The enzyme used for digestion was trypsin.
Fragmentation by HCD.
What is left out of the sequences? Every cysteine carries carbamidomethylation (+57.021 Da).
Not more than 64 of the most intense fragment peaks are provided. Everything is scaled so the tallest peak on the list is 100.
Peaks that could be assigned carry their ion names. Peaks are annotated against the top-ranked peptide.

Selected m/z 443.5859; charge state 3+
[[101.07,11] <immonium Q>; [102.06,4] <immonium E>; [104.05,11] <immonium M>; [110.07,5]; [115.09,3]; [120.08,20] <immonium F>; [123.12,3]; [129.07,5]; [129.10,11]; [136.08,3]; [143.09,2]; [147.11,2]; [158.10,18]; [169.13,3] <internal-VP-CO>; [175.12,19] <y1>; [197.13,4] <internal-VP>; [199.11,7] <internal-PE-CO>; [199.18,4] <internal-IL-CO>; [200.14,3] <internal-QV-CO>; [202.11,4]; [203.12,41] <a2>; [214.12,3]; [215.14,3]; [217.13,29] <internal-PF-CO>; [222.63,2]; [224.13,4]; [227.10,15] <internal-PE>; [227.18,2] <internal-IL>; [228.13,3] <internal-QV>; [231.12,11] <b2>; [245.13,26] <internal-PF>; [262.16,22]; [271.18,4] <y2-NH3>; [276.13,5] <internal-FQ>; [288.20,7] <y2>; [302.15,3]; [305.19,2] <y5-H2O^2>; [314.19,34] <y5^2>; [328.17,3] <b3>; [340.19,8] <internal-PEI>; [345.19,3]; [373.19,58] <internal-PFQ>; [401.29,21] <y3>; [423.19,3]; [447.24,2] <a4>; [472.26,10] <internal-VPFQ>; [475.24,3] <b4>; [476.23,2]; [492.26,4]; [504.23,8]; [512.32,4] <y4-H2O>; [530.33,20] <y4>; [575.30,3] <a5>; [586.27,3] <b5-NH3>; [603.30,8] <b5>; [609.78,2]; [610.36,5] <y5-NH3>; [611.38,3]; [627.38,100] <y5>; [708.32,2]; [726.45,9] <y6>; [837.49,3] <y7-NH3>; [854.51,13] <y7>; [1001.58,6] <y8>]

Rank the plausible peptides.
MVPFQVPEILR
Reliability: 99%

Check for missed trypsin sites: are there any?
Missed sites: 0.

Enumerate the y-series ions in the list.
y1, y2, y3, y4, y5, y6, y7 and y8.

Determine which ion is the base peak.
Peak m/z 627.38 -> y5: the last 5 residues (PEILR), charge 1+.